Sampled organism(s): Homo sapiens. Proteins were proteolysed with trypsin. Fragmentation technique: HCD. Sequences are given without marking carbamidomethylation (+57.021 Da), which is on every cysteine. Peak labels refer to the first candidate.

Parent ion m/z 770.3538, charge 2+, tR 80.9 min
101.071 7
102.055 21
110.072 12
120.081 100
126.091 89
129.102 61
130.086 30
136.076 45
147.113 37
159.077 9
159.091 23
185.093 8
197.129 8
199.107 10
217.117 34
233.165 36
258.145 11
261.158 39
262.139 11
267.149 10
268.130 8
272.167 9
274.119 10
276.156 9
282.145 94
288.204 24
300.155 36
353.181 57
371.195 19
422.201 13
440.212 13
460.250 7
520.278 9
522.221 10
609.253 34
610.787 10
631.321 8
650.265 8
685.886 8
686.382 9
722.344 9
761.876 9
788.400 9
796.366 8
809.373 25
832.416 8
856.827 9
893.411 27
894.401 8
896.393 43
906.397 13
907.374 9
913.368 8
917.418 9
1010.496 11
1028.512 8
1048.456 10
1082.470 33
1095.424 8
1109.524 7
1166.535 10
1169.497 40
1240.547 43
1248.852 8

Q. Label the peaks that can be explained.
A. 282.145 b2-H2O, 129.102 y1-H2O, 353.181 b3-H2O, 1240.547 y11, 896.393 y8, 1169.497 y10, 147.113 y1, 300.155 b2, 609.253 y5, 1082.470 y9, 130.086 y1-NH3, 809.373 y7, 159.091 imm W, 102.055 imm E, 371.195 b3, 440.212 b4-H2O, 258.145 y2-H2O, 274.119 int SW, 522.221 y4, 722.344 y6, 159.077 int AS, 276.156 y2

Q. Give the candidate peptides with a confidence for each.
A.
1. (ac)-EKASWSSLSMDEK [confident]

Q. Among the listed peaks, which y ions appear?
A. y1, y2, y4, y5, y6, y7, y8, y9, y10 and y11.

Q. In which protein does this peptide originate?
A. Cytochrome c oxidase subunit 4 isoform 1, mitochondrial (COX4I1, P13073), residues 66 to 78.

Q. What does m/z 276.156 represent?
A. m/z 276.156 represents y2, namely the last 2 residues (EK), charge 1+.

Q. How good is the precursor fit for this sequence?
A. Compared with the calculated m/z (770.3534), the error amounts to +0.5 ppm.